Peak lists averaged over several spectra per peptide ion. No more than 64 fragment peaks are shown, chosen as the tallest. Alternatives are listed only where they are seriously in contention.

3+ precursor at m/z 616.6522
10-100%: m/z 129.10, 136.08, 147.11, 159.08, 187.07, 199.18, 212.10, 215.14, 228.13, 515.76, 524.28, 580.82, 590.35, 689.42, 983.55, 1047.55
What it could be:
#1 GESTEALLPNM[Oxidation]VATSLAK: 90%
Mods: oxidation on M11
Molecular formula: C78H134N20O29S
Theoretical neutral mass: 1846.9346 Da
Matched intensity: 90%
Bonds covered: 6 of 17
Protein: Glycine--tRNA ligase beta subunit (glyS, P00961)
Residues: 124-141
Protein's organism: Escherichia coli
Residues whose order the peaks leave open: G1-E2, S3-L7, P9-M11, A13-A17
Identified fragments: 129.10 y1-H2O; 147.11 y1; 159.08 a2; 187.07 b2; 212.10 int PN; 515.76 y10-NH3++; 524.28 y10++; 580.82 y11++; 590.35 y6; 689.42 y7; 983.55 y10-CH4SO; 1047.55 y10

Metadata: Sample species: Escherichia coli. The method of fragmentation was HCD.